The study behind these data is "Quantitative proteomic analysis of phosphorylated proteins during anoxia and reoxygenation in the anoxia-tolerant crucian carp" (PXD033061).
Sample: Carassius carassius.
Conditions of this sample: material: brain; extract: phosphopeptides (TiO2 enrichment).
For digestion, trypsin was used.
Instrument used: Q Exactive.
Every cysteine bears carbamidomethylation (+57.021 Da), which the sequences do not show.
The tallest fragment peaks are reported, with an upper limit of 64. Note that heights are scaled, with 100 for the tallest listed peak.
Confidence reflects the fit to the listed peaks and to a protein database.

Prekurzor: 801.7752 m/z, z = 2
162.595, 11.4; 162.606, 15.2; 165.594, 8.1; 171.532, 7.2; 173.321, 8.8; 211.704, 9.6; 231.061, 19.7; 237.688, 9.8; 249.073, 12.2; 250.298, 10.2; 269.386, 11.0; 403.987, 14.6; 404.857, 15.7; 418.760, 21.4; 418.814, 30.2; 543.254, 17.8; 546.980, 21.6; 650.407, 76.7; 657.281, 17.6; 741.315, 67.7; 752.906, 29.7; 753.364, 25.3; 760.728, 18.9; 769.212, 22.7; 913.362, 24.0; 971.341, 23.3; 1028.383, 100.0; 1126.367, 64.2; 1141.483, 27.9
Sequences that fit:
1. RAGEES[Phospho]EGDDLDDD	good, 90%
Modified residues: phosphorylation on S6; Chemical formula: C57H88N17O35P; Theoretical neutral mass: 1601.5366 Da; Precursor mass error: -0.5 ppm; Matched intensity: 45%; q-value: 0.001; Protein match: Purine-rich element binding protein Ba (purba, A0A6P6MWF5); Protein positions: 293-306; Neutral mass: 1601.536 Da
Matched peaks: 231.061 is y2-H2O | 249.073 is y2 | 543.254 is b5 | 741.315 is b7-H3PO4 | 913.362 is b9-H3PO4 | 1028.383 is b10-H3PO4 | 1126.367 is b10 | 1141.483 is b11-H3PO4